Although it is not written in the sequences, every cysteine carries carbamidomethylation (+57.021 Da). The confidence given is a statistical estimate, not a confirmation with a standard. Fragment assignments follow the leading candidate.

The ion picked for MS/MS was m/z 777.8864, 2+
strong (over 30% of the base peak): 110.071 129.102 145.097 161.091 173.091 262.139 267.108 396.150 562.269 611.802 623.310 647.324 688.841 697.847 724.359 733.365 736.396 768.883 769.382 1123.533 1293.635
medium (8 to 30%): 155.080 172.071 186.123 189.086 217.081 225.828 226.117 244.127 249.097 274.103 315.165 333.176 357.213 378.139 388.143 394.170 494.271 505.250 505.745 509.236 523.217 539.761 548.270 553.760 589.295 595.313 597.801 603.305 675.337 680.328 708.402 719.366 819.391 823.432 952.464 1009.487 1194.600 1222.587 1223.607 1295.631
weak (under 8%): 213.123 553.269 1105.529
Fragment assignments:
m/z 161.091: y2 +AA
m/z 262.139: y3 +T
m/z 333.176: y4 +A
m/z 603.305: y7 +GNV
m/z 819.391: y9 +SE
m/z 357.213: b3 +KVE
m/z 494.271: b4 +H
m/z 623.310: b5 +E
m/z 736.396: b6 +I
m/z 823.432: b7 +S
m/z 952.464: b8 +E
m/z 1009.487: b9 +G
m/z 505.250: b9 2+
m/z 1123.533: b10 +N
m/z 562.269: b10 2+
m/z 1222.587: b11 +V
m/z 611.802: b11 2+
m/z 1293.635: b12 +A
m/z 647.324: b12 2+
m/z 697.847: b13 2+ +T
m/z 733.365: b14 2+ +A
m/z 244.127: y3-H2O
m/z 315.165: y4-H2O
m/z 719.366: b6-NH3
m/z 1105.529: b10-H2O
m/z 553.269: b10-H2O 2+
m/z 553.760: b10-NH3 2+
m/z 688.841: b13-H2O 2+
m/z 724.359: b14-H2O 2+
m/z 595.313: a5
m/z 708.402: a6
m/z 1194.600: a11
m/z 768.883: parent-H2O 2+
m/z 769.382: parent-NH3 2+
m/z 145.097: internal AT-CO
m/z 155.080: internal AT-H2O
m/z 172.071: internal GN
m/z 173.091: internal AT
m/z 189.086: internal SE-CO
m/z 217.081: internal SE
m/z 249.097: internal EH-H2O
m/z 267.108: internal EH
m/z 274.103: internal SEG
m/z 378.139: internal EHE-H2O
m/z 388.143: internal SEGN
m/z 396.150: internal EHE
m/z 509.236: internal EHEI
m/z 110.071: imm. H
Assignment: KVEHEISEGNVATAA [almost certain]
Formula: C65H107N19O25
Mass error: -6.6 ppm
Matched intensity: 86%
Cleavages seen: 12 of 14
From protein: SWI/SNF complex subunit SMARCC1 (SMARCC1, Q92922)
Protein positions: 856-870
Species: Homo sapiens
Termini: one end was not made by the enzyme
Order not shown by the fragments: K1-E3

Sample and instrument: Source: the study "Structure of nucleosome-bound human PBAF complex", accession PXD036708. The sample derives from Homo sapiens. PBAF (expressed in Expi293F cells) mixed 1:1 with acetylated nucleosome plus ADP-BeF3, cross-linked with DSS, acetone precipitated, reduced, alkylated, trypsin digested, C18 desalted; EASY-nLC, Q Exactive DDA, pLink2 analysis. The digest was prepared with trypsin. Fragmentation: HCD; instrument: Q Exactive.